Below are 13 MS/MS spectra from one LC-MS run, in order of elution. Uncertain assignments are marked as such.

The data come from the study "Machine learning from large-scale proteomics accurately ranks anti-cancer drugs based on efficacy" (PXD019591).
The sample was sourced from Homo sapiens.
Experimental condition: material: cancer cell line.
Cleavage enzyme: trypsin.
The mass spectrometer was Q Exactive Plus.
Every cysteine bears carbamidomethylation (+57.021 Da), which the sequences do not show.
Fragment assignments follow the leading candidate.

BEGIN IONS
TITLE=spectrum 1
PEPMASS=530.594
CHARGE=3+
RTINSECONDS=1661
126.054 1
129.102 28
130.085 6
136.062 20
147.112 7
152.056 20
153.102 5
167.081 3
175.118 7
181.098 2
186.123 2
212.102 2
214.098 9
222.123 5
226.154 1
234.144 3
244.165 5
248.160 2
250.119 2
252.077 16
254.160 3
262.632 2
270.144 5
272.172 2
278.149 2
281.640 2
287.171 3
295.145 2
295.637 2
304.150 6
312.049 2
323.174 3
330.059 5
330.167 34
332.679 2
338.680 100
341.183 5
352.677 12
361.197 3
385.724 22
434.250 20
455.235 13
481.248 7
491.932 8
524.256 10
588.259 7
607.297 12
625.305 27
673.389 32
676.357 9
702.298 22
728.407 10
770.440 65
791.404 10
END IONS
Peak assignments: 147.112 -> y1 +K, 234.144 -> y2 +S, 673.389 -> y6, 770.440 -> y7 +P, 385.724 -> y7(2+), 434.250 -> y8(2+) +P, 254.160 -> b2 +RP, 129.102 -> y1-H2O, 130.085 -> y1-NH3, 524.256 -> b5-H3PO4, 262.632 -> b5-H3PO4(2+), 625.305 -> b6-H3PO4
Possible sequences:
- RPS[+79.9663]NSTPPPTQLSK | 60%
- RPSNS[+79.9663]TPPPTQLSK | 30%
- RPSNST[+79.9663]PPPTQLSK | 10%

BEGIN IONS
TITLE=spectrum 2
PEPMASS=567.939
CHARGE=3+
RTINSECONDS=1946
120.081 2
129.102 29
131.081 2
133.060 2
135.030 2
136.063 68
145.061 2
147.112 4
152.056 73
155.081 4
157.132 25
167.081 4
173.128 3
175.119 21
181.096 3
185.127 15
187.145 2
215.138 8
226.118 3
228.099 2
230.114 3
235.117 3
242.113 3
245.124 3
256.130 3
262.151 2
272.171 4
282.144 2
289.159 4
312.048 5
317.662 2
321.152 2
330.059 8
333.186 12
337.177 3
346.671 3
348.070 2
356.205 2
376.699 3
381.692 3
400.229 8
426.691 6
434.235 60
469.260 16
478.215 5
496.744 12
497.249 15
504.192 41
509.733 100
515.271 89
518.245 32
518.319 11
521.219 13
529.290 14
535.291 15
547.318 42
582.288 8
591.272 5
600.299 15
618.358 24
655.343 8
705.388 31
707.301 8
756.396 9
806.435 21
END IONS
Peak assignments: 175.119 -> y1 +R, 262.151 -> y2 +S, 333.186 -> y3 +A, 434.235 -> y4 +T, 547.318 -> y5 +I, 618.358 -> y6 +A, 705.388 -> y7 +S, 806.435 -> y8 +T, 245.124 -> y2-NH3, 600.299 -> b6-H3PO4
Possible sequences:
- KADTTT[+79.9663]PTTSAITASR | 60%
- KADTT[+79.9663]TPTTSAITASR | 30%
- KADT[+79.9663]TTPTTSAITASR | 5%

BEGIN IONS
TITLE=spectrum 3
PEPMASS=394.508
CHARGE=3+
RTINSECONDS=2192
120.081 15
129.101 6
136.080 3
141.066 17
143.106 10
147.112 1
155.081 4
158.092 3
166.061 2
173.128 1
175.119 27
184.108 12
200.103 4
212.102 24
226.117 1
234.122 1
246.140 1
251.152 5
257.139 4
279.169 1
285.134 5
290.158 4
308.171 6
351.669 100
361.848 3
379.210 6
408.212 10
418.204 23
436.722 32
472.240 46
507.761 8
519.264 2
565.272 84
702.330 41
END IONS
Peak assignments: 175.119 -> y1 +R, 418.204 -> y3 +QD, 565.272 -> y4 +F, 702.330 -> y5 +H, 351.669 -> y5(2+), 408.212 -> y6(2+) +L, 436.722 -> y7(2+) +G, 472.240 -> y8(2+) +A, 507.761 -> y9(2+) +A, 158.092 -> y1-NH3, 141.066 -> b2-H3PO4, 212.102 -> b3-H3PO4, 519.264 -> b6-H3PO4, 361.848 -> p-H3PO4(3+), 200.103 -> int. AAG, 251.152 -> int. LH, 257.139 -> int. HF-CO, 285.134 -> int. HF, 308.171 -> int. GLH, 379.210 -> int. AGLH, 120.081 -> imm F
Possible sequences:
- S[+79.9663]AAGLHFQDR | 99%

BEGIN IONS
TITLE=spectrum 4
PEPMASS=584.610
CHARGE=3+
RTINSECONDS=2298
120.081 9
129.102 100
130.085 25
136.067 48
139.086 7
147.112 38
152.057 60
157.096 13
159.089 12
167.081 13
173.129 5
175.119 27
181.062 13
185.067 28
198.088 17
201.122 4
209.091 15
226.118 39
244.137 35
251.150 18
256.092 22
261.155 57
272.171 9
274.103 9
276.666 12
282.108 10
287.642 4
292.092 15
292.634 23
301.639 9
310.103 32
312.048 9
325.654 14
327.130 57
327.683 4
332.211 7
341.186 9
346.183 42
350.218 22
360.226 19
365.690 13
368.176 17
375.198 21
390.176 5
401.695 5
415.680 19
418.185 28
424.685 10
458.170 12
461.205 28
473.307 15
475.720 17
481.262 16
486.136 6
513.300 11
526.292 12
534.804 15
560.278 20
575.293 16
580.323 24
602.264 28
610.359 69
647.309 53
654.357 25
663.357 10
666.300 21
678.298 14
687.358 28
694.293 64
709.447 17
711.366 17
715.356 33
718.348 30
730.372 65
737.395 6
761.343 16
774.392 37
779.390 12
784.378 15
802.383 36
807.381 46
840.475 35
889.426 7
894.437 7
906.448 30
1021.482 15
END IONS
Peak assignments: 147.112 -> y1 +K, 261.155 -> y2 +N, 375.198 -> y3 +N, 475.720 -> y8(2+), 418.185 -> b3 +RTC, 602.264 -> b5 +PS, 301.639 -> b5(2+), 715.356 -> b6 +L, 802.383 -> b7 +S, 401.695 -> b7(2+), 129.102 -> y1-H2O, 130.085 -> y1-NH3, 654.357 -> y6-H3PO4, 327.683 -> y6-H3PO4(2+), 292.634 -> b5-H2O(2+), 784.378 -> b7-H2O, 687.358 -> a6, 774.392 -> a7
Possible sequences:
- RTCPSLSPTS[+79.9663]PLNNK | 98%

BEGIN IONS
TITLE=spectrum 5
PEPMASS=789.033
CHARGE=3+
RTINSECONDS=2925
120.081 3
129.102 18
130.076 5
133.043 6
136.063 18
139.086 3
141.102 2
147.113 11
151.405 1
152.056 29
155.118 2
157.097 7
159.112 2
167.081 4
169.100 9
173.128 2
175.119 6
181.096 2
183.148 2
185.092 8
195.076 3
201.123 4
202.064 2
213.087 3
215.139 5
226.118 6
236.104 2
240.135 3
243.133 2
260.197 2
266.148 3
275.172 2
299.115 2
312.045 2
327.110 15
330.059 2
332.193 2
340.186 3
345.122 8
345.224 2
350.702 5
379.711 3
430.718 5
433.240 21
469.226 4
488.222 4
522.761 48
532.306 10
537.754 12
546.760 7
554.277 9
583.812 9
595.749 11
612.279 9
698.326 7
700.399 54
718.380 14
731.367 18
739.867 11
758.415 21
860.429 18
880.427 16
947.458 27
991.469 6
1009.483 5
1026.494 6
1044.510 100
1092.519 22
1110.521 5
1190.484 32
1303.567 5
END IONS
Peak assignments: 147.113 -> y1 +K, 275.172 -> y2 +Q, 332.193 -> y3 +G, 433.240 -> y4 +T, 532.306 -> y5 +V, 700.399 -> y7 +PA, 350.702 -> y7(2+), 860.429 -> y8 +C, 430.718 -> y8(2+), 947.458 -> y9 +S, 1044.510 -> y10 +P, 522.761 -> y10(2+), 554.277 -> b5, 698.326 -> b7 +GS, 129.102 -> y1-H2O, 1026.494 -> y10-H2O, 169.100 -> b2-H2O, 880.427 -> b9-H3PO4, 1009.483 -> b10-H3PO4, 1110.521 -> b11-H3PO4, 1190.484 -> b11-H2O, 595.749 -> b11-H2O(2+), 1303.567 -> b12-H2O, 159.112 -> a2, 157.097 -> int. PS-CO, 167.081 -> int. PS-H2O, 173.128 -> int. VT-CO, 185.092 -> int. PS, 201.123 -> int. VT, 215.139 -> int. TL, 243.133 -> int. LE, 327.110 -> int. PSC-H2O, 345.122 -> int. PSC, 612.279 -> int. PSCPAV, 133.043 -> imm C(cam)
Possible sequences:
- VSMVHGSS[+79.9663]LETLPSCPAVTGQK | 90%
- VSMVHGS[+79.9663]SLETLPSCPAVTGQK | 5%

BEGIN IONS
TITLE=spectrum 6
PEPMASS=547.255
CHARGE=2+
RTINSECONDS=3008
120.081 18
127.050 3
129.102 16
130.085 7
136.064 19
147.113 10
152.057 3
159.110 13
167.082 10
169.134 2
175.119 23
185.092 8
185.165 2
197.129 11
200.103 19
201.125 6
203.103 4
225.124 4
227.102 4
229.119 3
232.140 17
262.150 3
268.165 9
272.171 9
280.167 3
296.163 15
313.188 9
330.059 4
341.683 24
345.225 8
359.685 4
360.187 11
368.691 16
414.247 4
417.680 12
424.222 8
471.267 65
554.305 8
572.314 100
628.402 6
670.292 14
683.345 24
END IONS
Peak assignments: 175.119 -> y1 +R, 232.140 -> y2 +G, 345.225 -> y3 +L, 670.292 -> y6 +TGS[+79.9663], 225.124 -> b2 +[-17.0265]-QL, 296.163 -> b3 +A, 424.222 -> b4 +Q, 414.247 -> y4-H3PO4, 471.267 -> y5-H3PO4, 572.314 -> y6-H3PO4, 197.129 -> a2, 268.165 -> a3, 200.103 -> int. AQ, 313.188 -> int. LAQ
Possible sequences:
- [-17.0265]-QLAQTGS[+79.9663]LGR | 99%

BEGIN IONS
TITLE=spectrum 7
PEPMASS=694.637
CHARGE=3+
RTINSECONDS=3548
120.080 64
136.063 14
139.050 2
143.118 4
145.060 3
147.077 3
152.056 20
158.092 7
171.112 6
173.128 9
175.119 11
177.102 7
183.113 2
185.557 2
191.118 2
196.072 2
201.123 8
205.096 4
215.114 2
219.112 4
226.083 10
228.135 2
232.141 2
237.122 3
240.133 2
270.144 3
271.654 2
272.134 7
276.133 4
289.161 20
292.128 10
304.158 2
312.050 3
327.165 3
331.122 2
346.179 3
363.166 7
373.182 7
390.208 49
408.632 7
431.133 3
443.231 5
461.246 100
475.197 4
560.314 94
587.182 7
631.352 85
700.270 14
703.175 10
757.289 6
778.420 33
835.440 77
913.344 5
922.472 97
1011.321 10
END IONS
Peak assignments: 175.119 -> y1 +R, 232.141 -> y2 +G, 289.161 -> y3 +G, 390.208 -> y4 +T, 461.246 -> y5 +A, 560.314 -> y6 +V, 631.352 -> y7 +A, 778.420 -> y8 +F, 835.440 -> y9 +G, 922.472 -> y10 +S, 703.175 -> b6, 158.092 -> y1-NH3, 215.114 -> y2-NH3, 272.134 -> y3-NH3, 373.182 -> y4-NH3, 443.231 -> y5-H2O, 271.654 -> y6-H2O(2+), 331.122 -> b4-H3PO4, 143.118 -> int. LG-CO, 145.060 -> int. GS, 171.112 -> int. LG, 173.128 -> int. SL-CO, 177.102 -> int. GF-CO, 183.113 -> int. SL-H2O, 191.118 -> int. FA-CO, 201.123 -> int. SL, 205.096 -> int. GF, 219.112 -> int. FA, 228.135 -> int. NL, 276.133 -> int. GFA, 292.128 -> int. SGF, 363.166 -> int. SGFA, 475.197 -> int. SCNL, 120.080 -> imm F
Possible sequences:
- SS[+79.9663]SSCNLGSSLSGFAVATGGR | 30%
- SSSS[+79.9663]CNLGSSLSGFAVATGGR | 25%
- SSS[+79.9663]SCNLGSSLSGFAVATGGR | 20%
- S[+79.9663]SSSCNLGSSLSGFAVATGGR | 20%

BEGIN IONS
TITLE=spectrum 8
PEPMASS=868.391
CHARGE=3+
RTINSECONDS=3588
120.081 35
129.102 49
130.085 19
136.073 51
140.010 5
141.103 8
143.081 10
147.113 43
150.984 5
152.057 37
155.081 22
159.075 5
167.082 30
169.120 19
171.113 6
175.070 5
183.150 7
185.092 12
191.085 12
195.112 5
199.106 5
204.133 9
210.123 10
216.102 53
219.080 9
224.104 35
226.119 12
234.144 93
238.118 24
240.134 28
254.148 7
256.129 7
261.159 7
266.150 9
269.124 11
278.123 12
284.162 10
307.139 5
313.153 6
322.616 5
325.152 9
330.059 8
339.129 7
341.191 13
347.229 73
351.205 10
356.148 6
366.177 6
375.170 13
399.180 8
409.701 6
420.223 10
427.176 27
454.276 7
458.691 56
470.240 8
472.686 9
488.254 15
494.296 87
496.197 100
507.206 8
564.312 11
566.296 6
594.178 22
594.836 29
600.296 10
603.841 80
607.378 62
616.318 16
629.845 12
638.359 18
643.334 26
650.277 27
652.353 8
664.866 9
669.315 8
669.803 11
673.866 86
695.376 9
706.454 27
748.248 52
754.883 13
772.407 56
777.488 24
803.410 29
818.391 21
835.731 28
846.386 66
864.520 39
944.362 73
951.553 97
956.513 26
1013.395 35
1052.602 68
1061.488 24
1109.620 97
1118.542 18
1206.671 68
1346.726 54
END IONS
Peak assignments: 147.113 -> y1 +K, 234.144 -> y2 +S, 347.229 -> y3 +L, 494.296 -> y4 +F, 607.378 -> y5 +L, 706.454 -> y6 +V, 777.488 -> y7 +A, 864.520 -> y8 +S, 951.553 -> y9 +S, 1052.602 -> y10 +T, 1109.620 -> y11 +G, 1206.671 -> y12 +P, 603.841 -> y12(2+), 219.080 -> b2 +SM, 427.176 -> b4 +AH, 594.178 -> b5 +S[+79.9663], 748.248 -> b7 +PG, 944.362 -> b9 +PV, 472.686 -> b9(2+), 129.102 -> y1-H2O, 130.085 -> y1-NH3, 594.836 -> y12-H2O(2+), 638.359 -> y13-H3PO4(2+), 1346.726 -> y14-H3PO4, 673.866 -> y14-H3PO4(2+), 956.513 -> y20-H3PO4(2+), 496.197 -> b5-H3PO4, 650.277 -> b7-H3PO4, 846.386 -> b9-H3PO4, 1013.395 -> b10-H2O, 1061.488 -> b11-H3PO4, 191.085 -> a2, 399.180 -> a4, 835.731 -> p-H3PO4(3+), 155.081 -> int. PG, 159.075 -> int. GT, 171.113 -> int. AV, 175.070 -> int. SS, 238.118 -> int. PGT-H2O, 254.148 -> int. GPV, 256.129 -> int. PGT, 261.159 -> int. LF, 266.150 -> int. PVS-H2O, 284.162 -> int. PVS, 351.205 -> int. PGPV, 566.296 -> int. PGPVSQ, 120.081 -> imm F
Possible sequences:
- SMAHS[+79.9663]PGPVSQAS[+79.9663]PGTSSAVLFLSK | 98%

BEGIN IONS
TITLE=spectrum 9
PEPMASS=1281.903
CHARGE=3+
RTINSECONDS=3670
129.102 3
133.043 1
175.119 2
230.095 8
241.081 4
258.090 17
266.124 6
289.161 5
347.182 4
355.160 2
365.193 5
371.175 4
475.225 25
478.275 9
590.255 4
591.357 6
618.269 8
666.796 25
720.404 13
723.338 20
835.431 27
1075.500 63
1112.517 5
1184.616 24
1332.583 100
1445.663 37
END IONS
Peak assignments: 175.119 -> y1 +R, 289.161 -> y2 +N, 475.225 -> y4 +GE, 590.255 -> y5 +D, 1075.500 -> y10, 618.269 -> y11(2+) +C, 1332.583 -> y12 +P, 666.796 -> y12(2+), 1445.663 -> y13 +L, 723.338 -> y13(2+), 266.124 -> b2 +HQ, 365.193 -> b3 +V, 478.275 -> b4 +L, 591.357 -> b5 +L, 720.404 -> b6 +E, 835.431 -> b7 +D, 347.182 -> b3-H2O, 230.095 -> int. PC-CO, 258.090 -> int. PC, 355.160 -> int. PEQ, 371.175 -> int. LPC, 133.043 -> imm C(cam)
Possible sequences:
- HQVLLEDPEQEGS[+79.9663]AEEEELGVLPCPSTSLDGENR | 90%

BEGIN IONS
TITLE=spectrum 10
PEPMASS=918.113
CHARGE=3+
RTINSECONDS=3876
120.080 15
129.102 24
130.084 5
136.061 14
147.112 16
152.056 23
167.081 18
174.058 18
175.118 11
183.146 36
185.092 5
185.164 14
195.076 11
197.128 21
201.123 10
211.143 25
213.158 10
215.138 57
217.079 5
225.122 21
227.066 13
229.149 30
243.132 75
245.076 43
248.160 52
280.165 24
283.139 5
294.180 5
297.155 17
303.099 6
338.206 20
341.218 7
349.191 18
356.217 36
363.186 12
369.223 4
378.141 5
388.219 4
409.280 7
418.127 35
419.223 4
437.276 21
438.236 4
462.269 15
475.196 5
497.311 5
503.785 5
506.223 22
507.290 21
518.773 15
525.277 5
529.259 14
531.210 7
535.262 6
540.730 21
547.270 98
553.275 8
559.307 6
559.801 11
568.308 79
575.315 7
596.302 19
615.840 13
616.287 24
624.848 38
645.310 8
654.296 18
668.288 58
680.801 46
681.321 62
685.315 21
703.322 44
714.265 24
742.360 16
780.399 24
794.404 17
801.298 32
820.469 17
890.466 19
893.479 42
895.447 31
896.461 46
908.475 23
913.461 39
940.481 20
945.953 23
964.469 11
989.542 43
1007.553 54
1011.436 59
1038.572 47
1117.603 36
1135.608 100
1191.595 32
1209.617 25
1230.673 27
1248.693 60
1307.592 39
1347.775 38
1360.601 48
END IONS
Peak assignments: 147.112 -> y1 +K, 248.160 -> y2 +T, 363.186 -> y3 +D, 547.270 -> y5 +PS, 714.265 -> y6 +S[+79.9663], 801.298 -> y7 +S, 1011.436 -> y9 +PL, 506.223 -> y9(2+), 243.132 -> b2 +EL, 356.217 -> b3 +L, 908.475 -> b8, 1007.553 -> b9 +V, 1135.608 -> b10 +Q, 568.308 -> b10(2+), 1248.693 -> b11 +L, 624.848 -> b11(2+), 1347.775 -> b12 +V, 129.102 -> y1-H2O, 130.084 -> y1-NH3, 529.259 -> y5-H2O, 616.287 -> y6-H3PO4, 703.322 -> y7-H3PO4, 913.461 -> y9-H3PO4, 540.730 -> y10-H3PO4(2+), 1307.592 -> y13-H3PO4, 654.296 -> y13-H3PO4(2+), 225.122 -> b2-H2O, 338.206 -> b3-H2O, 437.276 -> b4-H2O, 890.466 -> b8-H2O, 989.542 -> b9-H2O, 1117.603 -> b10-H2O, 559.307 -> b10-H2O(2+), 559.801 -> b10-NH3(2+), 1230.673 -> b11-H2O, 615.840 -> b11-H2O(2+), 215.138 -> a2, 167.081 -> int. PS-H2O, 185.092 -> int. PS, 185.164 -> int. LV-CO, 201.123 -> int. TV, 211.143 -> int. PL, 213.158 -> int. LV, 341.218 -> int. VQL, 378.141 -> int. LS[+79.9663]P
Possible sequences:
- ELLVSQHTVQLVGGLS[+79.9663]PLSS[+79.9663]PSDTK | 95%

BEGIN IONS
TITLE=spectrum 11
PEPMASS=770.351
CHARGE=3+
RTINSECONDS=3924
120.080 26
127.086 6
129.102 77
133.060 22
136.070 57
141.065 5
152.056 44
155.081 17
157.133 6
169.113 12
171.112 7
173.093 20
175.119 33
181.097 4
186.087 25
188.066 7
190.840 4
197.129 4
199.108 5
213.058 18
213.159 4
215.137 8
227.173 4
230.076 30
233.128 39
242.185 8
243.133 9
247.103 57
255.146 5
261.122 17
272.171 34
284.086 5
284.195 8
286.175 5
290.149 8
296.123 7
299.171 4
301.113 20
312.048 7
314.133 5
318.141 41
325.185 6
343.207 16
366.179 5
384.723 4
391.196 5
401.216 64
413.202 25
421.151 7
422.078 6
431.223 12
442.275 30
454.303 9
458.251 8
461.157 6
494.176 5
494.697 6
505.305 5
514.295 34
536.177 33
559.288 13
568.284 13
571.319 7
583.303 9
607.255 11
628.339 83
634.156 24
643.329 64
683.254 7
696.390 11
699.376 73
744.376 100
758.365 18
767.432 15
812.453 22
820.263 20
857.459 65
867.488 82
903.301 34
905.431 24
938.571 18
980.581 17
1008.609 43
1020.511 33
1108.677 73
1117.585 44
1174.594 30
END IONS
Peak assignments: 175.119 -> y1 +R, 272.171 -> y2 +P, 458.251 -> y3 +W, 643.329 -> y5 +GQ, 744.376 -> y6 +T, 857.459 -> y7 +L, 1020.511 -> y8 +Y, 1117.585 -> y9 +P, 559.288 -> y9(2+), 1174.594 -> y10 +G, 820.263 -> b6, 461.157 -> b7(2+) +T, 255.146 -> y2-NH3, 494.176 -> b4-H3PO4, 607.255 -> b5-H3PO4, 903.301 -> b7-H2O, 318.141 -> int. GPY
Possible sequences:
- RTS[+79.9663]S[+79.9663]LDTITGPYLTGQWPR | 50%
- RT[+79.9663]SS[+79.9663]LDTITGPYLTGQWPR | 25%
- RT[+79.9663]S[+79.9663]SLDTITGPYLTGQWPR | 25%

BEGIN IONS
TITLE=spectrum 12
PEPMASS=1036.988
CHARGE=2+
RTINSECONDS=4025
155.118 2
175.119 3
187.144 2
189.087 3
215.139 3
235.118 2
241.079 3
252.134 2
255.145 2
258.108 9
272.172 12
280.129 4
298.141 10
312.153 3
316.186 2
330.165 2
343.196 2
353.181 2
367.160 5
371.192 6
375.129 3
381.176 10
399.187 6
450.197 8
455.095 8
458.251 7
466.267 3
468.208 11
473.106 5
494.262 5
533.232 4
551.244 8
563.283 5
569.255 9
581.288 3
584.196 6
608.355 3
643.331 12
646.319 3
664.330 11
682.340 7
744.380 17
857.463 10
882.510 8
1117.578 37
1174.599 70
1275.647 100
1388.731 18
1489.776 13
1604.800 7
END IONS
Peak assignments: 175.119 -> y1 +R, 272.172 -> y2 +P, 458.251 -> y3 +W, 643.331 -> y5 +GQ, 744.380 -> y6 +T, 857.463 -> y7 +L, 1117.578 -> y9 +PY, 1174.599 -> y10 +G, 1275.647 -> y11 +T, 1388.731 -> y12 +I, 1489.776 -> y13 +T, 1604.800 -> y14 +D, 189.087 -> b2 +TS, 584.196 -> b5 +S[+79.9663]LD, 255.145 -> y2-NH3, 258.108 -> b3-H3PO4, 371.192 -> b4-H3PO4, 187.144 -> int. TI-CO, 215.139 -> int. TI, 312.153 -> int. LDT-H2O, 316.186 -> int. TIT, 330.165 -> int. LDT
Possible sequences:
- TSS[+79.9663]LDTITGPYLTGQWPR | 90%
- TS[+79.9663]SLDTITGPYLTGQWPR | 5%

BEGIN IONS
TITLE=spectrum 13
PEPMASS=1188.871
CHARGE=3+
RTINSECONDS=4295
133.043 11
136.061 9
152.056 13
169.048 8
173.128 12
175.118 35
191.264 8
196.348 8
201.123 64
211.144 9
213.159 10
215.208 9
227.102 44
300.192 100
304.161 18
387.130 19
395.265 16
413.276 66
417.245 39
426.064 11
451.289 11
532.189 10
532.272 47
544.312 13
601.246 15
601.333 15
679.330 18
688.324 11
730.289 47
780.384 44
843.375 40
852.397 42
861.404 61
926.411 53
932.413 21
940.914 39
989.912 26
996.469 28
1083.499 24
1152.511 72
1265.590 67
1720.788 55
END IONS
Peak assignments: 175.118 -> y1 +R, 304.161 -> y2 +E, 417.245 -> y3 +L, 532.272 -> y4 +D, 679.330 -> y5 +F, 780.384 -> y6 +T, 996.469 -> y8 +SE, 1083.499 -> y9 +S, 989.912 -> y16(2+), 201.123 -> b2 +SL, 300.192 -> b3 +V, 413.276 -> b4 +L, 544.312 -> b5 +M, 1152.511 -> y10-H3PO4, 1265.590 -> y11-H3PO4, 1720.788 -> y15-H3PO4, 940.914 -> y16-H3PO4(2+), 395.265 -> b4-H2O, 173.128 -> a2, 213.159 -> int. LV, 227.102 -> int. PE, 387.130 -> int. CPE, 601.246 -> int. PESSAE, 133.043 -> imm C(cam)
Possible sequences:
- SLVLMPESSAEEITVCPETQLS[+79.9663]SSETFDLER | 95%